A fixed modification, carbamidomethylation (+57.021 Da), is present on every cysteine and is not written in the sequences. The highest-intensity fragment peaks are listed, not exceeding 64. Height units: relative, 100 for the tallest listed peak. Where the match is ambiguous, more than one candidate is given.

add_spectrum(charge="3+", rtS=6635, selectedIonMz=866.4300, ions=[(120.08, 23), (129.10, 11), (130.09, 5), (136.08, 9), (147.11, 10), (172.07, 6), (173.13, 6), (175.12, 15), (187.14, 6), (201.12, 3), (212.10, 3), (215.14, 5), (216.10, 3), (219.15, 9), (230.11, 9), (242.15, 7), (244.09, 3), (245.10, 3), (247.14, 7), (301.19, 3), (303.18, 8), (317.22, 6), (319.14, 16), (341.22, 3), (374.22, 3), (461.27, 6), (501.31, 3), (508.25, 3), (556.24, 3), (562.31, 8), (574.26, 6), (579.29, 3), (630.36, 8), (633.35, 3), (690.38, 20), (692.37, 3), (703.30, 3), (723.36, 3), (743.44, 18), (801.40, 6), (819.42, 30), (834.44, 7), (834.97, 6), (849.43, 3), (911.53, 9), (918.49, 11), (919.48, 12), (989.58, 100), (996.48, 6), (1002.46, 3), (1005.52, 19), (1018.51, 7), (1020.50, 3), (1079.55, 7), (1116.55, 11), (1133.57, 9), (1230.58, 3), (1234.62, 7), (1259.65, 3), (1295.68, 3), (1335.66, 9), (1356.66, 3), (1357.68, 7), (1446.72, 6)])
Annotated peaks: 147.11 y1 +K; 317.22 y3 +AV; 461.27 y5 +GS; 562.31 y6 +T; 633.35 y7 +A; 690.38 y8 +G; 819.42 y9 +E; 918.49 y10 +V; 1005.52 y11 +S; 1234.62 y13 +TQ; 1335.66 y14 +T; 172.07 b2 +NG; 319.14 b3 +F; 129.10 y1-H2O; 130.09 y1-NH3; 801.40 y9-H2O; 1446.72 y15-NH3; 723.36 y15-H2O++; 574.26 b6-H2O; 703.30 b7-NH3; 1002.46 b10-H2O; 212.10 int(TQ-H2O); 216.10 int(QS); 230.11 int(TQ); 242.15 int(QL); 120.08 imm(F)
What it could be:
1. NGFSSVQATQLQTTQSVEGATGSAVK picked at isotope +1 - fairly high, 90%
Mods: none
Formula: C108H178N32O42
Matched intensity: 42%
Backbone bonds with an ion: 13 of 25
Protein: Ubiquitin-associated protein 2-like (UBAP2L, Q14157)
Protein positions: 619-644
Precursor neutral mass: 2596.268 Da (M+1 peak)
Order not shown by the fragments: N1-G2, S4-Q12, T14-Q15, G22-S23, A24-V25

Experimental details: The sample derives from Homo sapiens. Experimental condition: run type: fraction series; strain: HEK293; material: cells; dose: 250 µg peptide; fraction: 04. The protease here was trypsin. Spectra were acquired by HCD fragmentation.